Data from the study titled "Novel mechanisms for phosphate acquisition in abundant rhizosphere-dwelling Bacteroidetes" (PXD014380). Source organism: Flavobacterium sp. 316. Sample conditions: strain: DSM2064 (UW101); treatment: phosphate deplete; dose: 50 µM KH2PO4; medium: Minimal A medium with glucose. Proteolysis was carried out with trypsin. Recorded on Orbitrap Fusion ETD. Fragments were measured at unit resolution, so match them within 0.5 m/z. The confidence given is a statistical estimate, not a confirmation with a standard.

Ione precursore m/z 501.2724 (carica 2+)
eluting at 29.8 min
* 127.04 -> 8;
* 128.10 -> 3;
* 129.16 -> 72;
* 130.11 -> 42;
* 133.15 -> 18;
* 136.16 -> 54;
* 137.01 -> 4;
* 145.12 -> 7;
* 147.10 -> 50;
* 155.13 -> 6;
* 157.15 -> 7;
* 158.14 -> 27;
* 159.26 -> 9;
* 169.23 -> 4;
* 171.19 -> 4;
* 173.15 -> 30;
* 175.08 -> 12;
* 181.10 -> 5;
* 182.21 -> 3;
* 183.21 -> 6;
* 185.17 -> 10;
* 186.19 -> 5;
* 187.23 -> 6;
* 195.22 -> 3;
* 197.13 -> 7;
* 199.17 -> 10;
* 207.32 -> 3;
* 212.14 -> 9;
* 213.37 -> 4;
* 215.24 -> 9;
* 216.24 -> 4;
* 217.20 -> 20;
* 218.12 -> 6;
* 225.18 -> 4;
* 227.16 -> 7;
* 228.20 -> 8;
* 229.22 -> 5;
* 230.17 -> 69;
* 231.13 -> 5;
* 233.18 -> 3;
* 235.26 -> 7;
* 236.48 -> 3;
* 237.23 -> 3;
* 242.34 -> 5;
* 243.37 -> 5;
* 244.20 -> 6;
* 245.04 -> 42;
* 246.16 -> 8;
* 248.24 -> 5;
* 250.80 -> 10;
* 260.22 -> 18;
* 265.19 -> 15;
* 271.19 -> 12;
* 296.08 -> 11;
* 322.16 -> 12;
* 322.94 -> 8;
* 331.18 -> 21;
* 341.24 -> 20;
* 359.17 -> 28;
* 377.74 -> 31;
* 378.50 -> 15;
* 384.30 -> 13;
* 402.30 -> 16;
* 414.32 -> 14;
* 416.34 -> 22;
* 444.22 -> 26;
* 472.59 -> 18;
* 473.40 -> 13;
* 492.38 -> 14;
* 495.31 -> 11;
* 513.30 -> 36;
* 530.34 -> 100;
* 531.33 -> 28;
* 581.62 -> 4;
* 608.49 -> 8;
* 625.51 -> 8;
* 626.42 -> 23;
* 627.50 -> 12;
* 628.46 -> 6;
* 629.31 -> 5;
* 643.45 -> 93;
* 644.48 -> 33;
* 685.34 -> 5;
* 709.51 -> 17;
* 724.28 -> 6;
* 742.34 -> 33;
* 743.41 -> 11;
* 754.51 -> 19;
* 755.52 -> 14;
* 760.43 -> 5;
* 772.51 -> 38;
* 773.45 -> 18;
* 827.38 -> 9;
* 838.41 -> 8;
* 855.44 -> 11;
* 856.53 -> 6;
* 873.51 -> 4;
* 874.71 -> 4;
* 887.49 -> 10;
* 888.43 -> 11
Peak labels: 147.10 [y1 +K], 260.22 [y2 +I], 416.34 [y3 +R], 530.34 [y4 +N], 643.45 [y5 +I], 772.51 [y6 +E], 887.49 [y7 +D], 230.17 [b3 +GGD], 359.17 [b4 +E], 742.34 [b7 +INR], 855.44 [b8 +I], 129.16 [y1-H2O], 626.42 [y5-NH3], 754.51 [y6-H2O], 212.14 [b3-H2O], 341.24 [b4-H2O], 724.28 [b7-H2O], 838.41 [b8-NH3], 331.18 [a4], 444.22 [a5 or y7++], 492.38 [precursor-H2O++], 531.33 [y4 isotope], 627.50 [y5-NH3 isotope], 644.48 [y5 isotope], 743.41 [b7 isotope], 773.45 [y6 isotope], 856.53 [b8 isotope]
Best match: GGDEINRIK
P(correct): 99%
Competing matches: nothing close
Error: +0.1 ppm | Cleavages seen: 7 of 8 | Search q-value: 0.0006 | Neutral mass: 1000.530 Da | Order not fixed by the main ion series: none